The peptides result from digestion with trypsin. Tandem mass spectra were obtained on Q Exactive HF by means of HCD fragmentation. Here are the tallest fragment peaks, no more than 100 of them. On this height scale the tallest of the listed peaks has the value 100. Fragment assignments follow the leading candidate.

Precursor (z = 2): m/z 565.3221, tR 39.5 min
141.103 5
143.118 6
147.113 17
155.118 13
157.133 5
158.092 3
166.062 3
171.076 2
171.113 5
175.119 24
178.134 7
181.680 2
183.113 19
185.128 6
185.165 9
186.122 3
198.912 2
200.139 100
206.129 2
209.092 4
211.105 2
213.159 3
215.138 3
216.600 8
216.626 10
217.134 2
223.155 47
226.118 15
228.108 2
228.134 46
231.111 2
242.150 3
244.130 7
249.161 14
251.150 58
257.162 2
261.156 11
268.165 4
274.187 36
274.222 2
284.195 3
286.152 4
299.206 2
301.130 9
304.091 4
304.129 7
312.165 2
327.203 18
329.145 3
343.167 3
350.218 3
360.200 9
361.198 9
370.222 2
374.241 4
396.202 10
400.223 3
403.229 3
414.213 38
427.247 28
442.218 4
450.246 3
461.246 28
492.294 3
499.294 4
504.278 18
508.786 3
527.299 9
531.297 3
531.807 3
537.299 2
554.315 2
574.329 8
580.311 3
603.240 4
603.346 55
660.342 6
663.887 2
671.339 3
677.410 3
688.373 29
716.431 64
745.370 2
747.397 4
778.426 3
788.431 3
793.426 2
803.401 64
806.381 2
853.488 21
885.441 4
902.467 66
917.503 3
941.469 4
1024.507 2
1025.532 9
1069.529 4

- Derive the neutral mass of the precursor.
  Evaluating 2 × (m/z − 1.00728) gives 1128.630 Da.

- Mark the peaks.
  y6 716.431, y5 603.346, b3 414.213, y2 274.187, y7^2 427.247, y1 175.119, y7 853.488, y4 504.278, a2 249.161, b3-H2O 396.202, b4 527.299, y4-NH3^2 244.130, HLV internal 350.218, y3 403.229, y1-NH3 158.092, y8^2 508.786, y2-NH3 257.162

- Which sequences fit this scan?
  LYHLVTEVR
Certainty: 0.99

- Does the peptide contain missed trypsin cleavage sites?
  None present.

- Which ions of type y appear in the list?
  y1, y2, y3, y4, y5, y6, y7 and y8.